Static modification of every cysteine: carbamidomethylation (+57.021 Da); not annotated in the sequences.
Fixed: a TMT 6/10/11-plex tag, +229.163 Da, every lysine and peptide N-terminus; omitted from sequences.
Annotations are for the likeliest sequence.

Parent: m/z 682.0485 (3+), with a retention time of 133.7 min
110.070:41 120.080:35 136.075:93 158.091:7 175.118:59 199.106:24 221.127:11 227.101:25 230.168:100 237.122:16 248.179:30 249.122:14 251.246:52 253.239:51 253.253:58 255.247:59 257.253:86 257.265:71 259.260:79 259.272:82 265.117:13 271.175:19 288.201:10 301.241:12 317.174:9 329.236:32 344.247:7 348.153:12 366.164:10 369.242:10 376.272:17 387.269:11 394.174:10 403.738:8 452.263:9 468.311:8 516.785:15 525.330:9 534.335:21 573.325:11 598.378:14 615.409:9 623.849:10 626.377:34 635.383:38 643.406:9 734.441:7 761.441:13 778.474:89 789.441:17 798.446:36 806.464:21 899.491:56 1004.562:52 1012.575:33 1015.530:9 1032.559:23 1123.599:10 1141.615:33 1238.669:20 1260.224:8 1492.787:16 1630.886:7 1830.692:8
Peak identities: 175.118: y1 +R | 288.201: y2 +I | 387.269: y3 +V | 534.335: y4 +F | 635.383: y5 +T | 798.446: y6 +Y | 899.491: y7 +T | 1012.575: y8 +L | 1141.615: y9 +E | 1238.669: y10 +P | 643.406: b4 | 806.464: b5 +Y | 403.738: b5++ | 452.263: b6++ +P | 1032.559: b7 +E | 516.785: b7++ | 573.325: b8++ +L | 623.849: b9++ +T | 158.091: y1-NH3 | 271.175: y2-NH3 | 1123.599: y9-H2O | 468.311: b2-NH3 | 525.330: b3-NH3 | 626.377: b4-NH3 | 789.441: b5-NH3 | 1015.530: b7-NH3 | 1492.787: b11-H2O | 615.409: a4 | 778.474: a5 | 1004.562: a7 | 348.153: int(TYT-H2O) | 366.164: int(TYT) | 120.080: imm F | 136.075: imm Y | 230.168: intact tag
Possible peptides:
1. RVGTYPELTYTFVIR (confident)
Modified residues: only the fixed ones
Calculated monoisotopic mass: 2043.1356 Da
Mass error: -5.8 ppm
Matched intensity: 52%
Bond coverage: 11 of 14
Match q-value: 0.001
Precursor neutral mass: 2043.124 Da

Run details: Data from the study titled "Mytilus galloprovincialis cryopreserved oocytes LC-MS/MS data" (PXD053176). The analysed material came from Mytilus galloprovincialis. Experimental condition: material: oocytes; multiplexed conditions: seawater control, DMSO 1.5 M, ethylene glycol 1.5 M, each cryoprotectant with flash freezing or monitored slow freezing; fraction: 7. Protease: trypsin. Mass spectrometer: LTQ Orbitrap Elite.